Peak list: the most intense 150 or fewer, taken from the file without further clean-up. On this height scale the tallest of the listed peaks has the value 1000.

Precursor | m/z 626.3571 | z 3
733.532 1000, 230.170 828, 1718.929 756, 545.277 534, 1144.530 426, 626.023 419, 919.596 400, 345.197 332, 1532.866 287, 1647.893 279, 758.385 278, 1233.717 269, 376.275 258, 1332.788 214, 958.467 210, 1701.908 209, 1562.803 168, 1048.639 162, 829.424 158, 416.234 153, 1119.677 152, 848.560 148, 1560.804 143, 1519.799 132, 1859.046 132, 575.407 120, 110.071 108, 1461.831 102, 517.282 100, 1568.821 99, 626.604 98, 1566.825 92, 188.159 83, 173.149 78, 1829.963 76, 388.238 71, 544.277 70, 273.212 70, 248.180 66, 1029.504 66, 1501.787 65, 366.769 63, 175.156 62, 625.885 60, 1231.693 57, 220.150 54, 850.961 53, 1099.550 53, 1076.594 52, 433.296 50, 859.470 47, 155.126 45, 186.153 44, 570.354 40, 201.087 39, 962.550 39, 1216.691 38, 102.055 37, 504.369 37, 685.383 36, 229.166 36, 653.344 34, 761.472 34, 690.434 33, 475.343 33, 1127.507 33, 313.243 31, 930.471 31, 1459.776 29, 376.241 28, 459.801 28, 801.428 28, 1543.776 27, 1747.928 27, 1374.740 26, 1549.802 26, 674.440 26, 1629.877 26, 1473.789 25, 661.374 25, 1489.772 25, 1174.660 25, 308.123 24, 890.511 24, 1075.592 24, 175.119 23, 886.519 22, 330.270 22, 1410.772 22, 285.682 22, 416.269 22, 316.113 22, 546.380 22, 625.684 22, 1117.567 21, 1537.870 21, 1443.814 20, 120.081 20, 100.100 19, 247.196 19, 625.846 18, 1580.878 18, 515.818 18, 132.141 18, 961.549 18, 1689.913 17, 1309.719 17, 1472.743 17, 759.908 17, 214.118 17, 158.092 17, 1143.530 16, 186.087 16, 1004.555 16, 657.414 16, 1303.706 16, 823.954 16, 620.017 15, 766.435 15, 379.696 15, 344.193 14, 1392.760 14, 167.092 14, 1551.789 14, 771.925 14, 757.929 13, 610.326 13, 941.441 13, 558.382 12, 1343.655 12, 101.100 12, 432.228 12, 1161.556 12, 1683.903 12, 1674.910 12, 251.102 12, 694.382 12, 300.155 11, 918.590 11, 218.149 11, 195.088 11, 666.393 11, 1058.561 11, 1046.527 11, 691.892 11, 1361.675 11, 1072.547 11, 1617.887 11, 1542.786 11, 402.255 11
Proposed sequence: [+229.1629]-DAEVNAEADK[+229.1629]K[+229.1629]
Chance of being right: 0.99
Alternatives: none in contention
Modifications: a TMT 6/10/11-plex tag on the N-terminus, a TMT 6/10/11-plex tag on K10 and a TMT 6/10/11-plex tag on K11 | Formula: C72[13C]12H140N17[15N]3O27 | Monoisotopic mass: 1876.0510 Da | Intensity explained: 55% | Observed mass: 1876.049 Da
Fragment assignments: 102.06 -> Imm-E | 158.09 -> internal NA-CO | 186.09 -> internal NA | 201.09 -> internal AE | 214.12 -> internal VN | 230.17 -> cleaved tag | 300.16 -> internal AEV | 316.11 -> internal EAD | 345.20 -> b1+ | 376.28 -> y1+ | 388.24 -> a2+ | 416.23 -> b2+ | 416.27 -> y3-NH3++ | 515.82 -> y5-H2O++ | 517.28 -> a3+ | 545.28 -> b3+ | 733.53 -> y2+ | 757.93 -> y10-H2O++ | 758.39 -> b5+ | 801.43 -> a6+ | 829.42 -> b6+ | 848.56 -> y3+ | 919.60 -> y4+ | 930.47 -> a7+ | 941.44 -> b7-NH3+ | 958.47 -> b7+ | 1029.50 -> b8+ | 1048.64 -> y5+ | 1119.68 -> y6+ | 1127.51 -> b9-NH3+ | 1144.53 -> b9+ | 1216.69 -> y7-NH3+ | 1233.72 -> y7+ | 1332.79 -> y8+ | 1443.81 -> y9-H2O+ | 1461.83 -> y9+ | 1473.79 -> a10+ | 1501.79 -> b10+ | 1532.87 -> y10+

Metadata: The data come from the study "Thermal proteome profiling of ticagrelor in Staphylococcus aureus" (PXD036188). This sample is of Staphylococcus aureus origin. Sample details: tmt mix: ticagrelor doses and temperatures (2D thermal proteome profiling). Proteolysis was carried out with trypsin. Acquisition was done on Q Exactive.